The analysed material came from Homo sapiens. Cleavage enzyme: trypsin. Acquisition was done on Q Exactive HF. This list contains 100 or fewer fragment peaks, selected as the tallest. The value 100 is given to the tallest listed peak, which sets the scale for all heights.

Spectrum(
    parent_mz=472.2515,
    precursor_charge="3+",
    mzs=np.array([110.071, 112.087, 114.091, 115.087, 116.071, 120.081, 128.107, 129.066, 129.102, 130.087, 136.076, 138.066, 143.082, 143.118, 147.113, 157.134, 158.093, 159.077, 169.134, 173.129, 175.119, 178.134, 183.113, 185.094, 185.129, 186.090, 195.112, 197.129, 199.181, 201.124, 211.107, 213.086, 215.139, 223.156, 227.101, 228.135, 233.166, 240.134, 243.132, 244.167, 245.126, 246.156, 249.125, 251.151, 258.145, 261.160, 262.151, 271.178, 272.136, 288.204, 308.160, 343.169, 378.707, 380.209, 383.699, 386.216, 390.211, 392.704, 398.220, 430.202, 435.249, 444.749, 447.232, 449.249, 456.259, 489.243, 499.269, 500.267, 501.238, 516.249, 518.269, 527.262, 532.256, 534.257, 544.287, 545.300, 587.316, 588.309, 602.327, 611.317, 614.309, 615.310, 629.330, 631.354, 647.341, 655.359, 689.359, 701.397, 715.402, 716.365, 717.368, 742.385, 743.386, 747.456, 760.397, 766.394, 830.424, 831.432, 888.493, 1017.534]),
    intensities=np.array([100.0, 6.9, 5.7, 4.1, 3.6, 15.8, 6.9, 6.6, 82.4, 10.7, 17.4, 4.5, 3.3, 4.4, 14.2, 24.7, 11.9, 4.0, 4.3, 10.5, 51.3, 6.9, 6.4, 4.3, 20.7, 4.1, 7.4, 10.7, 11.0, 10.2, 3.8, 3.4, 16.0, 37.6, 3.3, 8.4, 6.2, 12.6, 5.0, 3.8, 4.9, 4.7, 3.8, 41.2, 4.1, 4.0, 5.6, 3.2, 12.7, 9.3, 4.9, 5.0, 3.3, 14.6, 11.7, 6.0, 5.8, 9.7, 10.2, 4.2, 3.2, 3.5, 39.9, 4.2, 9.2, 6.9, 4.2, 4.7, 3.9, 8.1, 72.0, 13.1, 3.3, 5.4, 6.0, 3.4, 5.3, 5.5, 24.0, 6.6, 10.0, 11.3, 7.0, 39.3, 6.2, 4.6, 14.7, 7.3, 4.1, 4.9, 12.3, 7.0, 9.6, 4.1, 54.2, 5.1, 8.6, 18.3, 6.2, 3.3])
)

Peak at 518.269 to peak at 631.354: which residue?
The gap is 113.085, which matches leucine or isoleucine (L/I), residue mass 113.084.

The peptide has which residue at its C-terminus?
Arginine [R].

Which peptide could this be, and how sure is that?
HLFEKELAGQSR
ID confidence: 99%

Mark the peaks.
{"110.071": "immonium H", "112.087": "immonium R-NH3", "120.081": "immonium F", "129.066": "internal-AG", "157.134": "internal-LA-CO", "158.093": "y1-NH3", "175.119": "y1", "185.129": "internal-LA", "186.090": "internal-GQ", "215.139": "internal-EL-CO", "223.156": "a2", "233.166": "internal-LF-CO", "240.134": "internal-EK-H2O", "243.132": "internal-EL", "245.126": "y2-NH3", "251.151": "b2", "258.145": "internal-EK", "261.160": "internal-LF", "262.151": "y2", "380.209": "b3-H2O", "383.699": "b6-H2O++", "390.211": "y3", "392.704": "b6++", "398.220": "b3", "430.202": "y4-NH3", "444.749": "y8++", "447.232": "y4", "449.249": "b7++", "499.269": "a4", "501.238": "y5-NH3", "518.269": "y5", "527.262": "b4", "534.257": "internal-FEKE", "631.354": "y6", "655.359": "b5", "742.385": "y7-H2O", "760.397": "y7", "766.394": "b6-H2O", "888.493": "y8", "1017.534": "y9"}

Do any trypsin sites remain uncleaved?
1 (after K5).

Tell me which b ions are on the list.
b2, b3, b4, b5, b6 and b7.